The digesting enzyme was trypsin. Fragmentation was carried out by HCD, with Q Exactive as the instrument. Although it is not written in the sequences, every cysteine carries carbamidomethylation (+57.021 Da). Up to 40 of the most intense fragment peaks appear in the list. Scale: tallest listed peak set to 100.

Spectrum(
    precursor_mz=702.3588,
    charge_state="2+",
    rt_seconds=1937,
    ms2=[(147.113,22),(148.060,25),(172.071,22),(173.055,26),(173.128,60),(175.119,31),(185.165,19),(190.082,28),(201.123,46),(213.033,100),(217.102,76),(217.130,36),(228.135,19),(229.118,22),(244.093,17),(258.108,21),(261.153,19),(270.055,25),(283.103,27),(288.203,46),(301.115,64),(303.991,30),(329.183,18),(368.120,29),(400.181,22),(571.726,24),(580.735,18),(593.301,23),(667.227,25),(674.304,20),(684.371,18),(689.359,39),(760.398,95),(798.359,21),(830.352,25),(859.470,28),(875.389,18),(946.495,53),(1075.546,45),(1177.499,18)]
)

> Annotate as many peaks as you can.
147.11 = y1+ | 261.15 = y2+ | 689.36 = y6+ | 760.40 = y7+ | 859.47 = y8+ | 946.50 = y9+ | 1075.55 = y10+ | 201.12 = b2+ | 329.18 = b3+ | 593.30 = y11-H2O++ | 173.13 = a2+

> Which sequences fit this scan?
  SLQESVASNNINK | 99%

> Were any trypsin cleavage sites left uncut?
None were missed.

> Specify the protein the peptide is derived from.
Nucleolar protein 8 (NOL8, F1MRB9), residues 577 to 589.

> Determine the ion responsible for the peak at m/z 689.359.
For m/z 689.359, the assignment is y6+: the last 6 residues (SNNINK), charge 1+.

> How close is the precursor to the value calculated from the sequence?
Error -1.5 ppm vs. calculated m/z 702.3599.